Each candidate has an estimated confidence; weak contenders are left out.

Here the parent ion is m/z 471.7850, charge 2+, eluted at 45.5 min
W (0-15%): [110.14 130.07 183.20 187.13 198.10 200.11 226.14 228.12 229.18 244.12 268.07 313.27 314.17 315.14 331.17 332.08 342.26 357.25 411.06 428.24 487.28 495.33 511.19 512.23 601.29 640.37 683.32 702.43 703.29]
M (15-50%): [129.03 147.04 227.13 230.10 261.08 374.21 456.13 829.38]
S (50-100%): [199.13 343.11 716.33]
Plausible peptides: {"IIDNILNK": "99%"}
Modifications: none | Theoretical neutral mass: 941.5546 Da | Share of listed intensity explained: 60% | Bond coverage: 7 of 7 | Observed mass: 941.555 Da | Residues whose order the peaks leave open: none
Ions assigned:
y1: 147.04
y2: 261.08
y3: 374.21
y4: 487.28
y5: 601.29
y6: 716.33
y7: 829.38
b2: 227.13
b3: 342.26
b4: 456.13
y1-H2O: 129.03
y3-NH3: 357.25
a2: 199.13
a3: 314.17
y2-NH3 or y4 2+: 244.12

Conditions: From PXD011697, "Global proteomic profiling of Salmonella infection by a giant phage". The sample comes from Salmonella phage SPN3US. Experimental condition: material: cells; medium: M9CA medium with glucose. Protease for the digest: trypsin. Instrument of acquisition: Orbitrap Fusion Lumos. Fragments were measured at unit resolution, so match them within 0.5 m/z.